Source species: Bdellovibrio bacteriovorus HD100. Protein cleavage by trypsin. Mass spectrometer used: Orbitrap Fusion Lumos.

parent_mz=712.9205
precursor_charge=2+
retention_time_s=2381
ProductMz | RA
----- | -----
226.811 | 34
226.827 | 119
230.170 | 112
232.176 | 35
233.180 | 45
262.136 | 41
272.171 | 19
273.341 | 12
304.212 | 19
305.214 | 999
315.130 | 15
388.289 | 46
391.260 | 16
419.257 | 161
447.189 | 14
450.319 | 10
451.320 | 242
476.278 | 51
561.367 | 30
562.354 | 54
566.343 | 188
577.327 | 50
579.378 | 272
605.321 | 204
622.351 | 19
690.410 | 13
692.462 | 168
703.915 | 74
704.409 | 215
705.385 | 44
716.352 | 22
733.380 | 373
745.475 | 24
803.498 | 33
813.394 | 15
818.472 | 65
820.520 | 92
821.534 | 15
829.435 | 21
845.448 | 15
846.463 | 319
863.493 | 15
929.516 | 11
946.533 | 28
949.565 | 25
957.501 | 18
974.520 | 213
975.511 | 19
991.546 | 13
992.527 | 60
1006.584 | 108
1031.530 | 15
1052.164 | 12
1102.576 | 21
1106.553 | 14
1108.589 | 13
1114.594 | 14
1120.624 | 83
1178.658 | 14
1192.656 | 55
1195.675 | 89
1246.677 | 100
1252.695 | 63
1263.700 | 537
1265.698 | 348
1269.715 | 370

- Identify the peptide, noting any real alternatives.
  (tmtpro)-NGEQIQK(tmtpro) - near certain, 99%

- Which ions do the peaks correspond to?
  tag ion 305.214 | internal-GEQ 315.130 | a1 391.260 | b1 419.257 | y1 451.320 | b2 476.278 | y2-18 561.367 | y2-17 562.354 | a3 577.327 | y2 579.378 | b3 605.321 | y3 692.462 | precursor-18^2 703.915 | precursor-17^2 704.409 | a4 705.385 | b4-17 716.352 | b4 733.380 | y4-17 803.498 | a5 818.472 | y4 820.520 | b5-17 829.435 | b5 846.463 | a6 946.533 | y5 949.565 | b6-17 957.501 | b6 974.520 | y6 1006.584

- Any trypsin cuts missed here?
  None were missed.

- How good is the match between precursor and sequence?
  Theory gives m/z 712.9213; the error is then -1.1 ppm.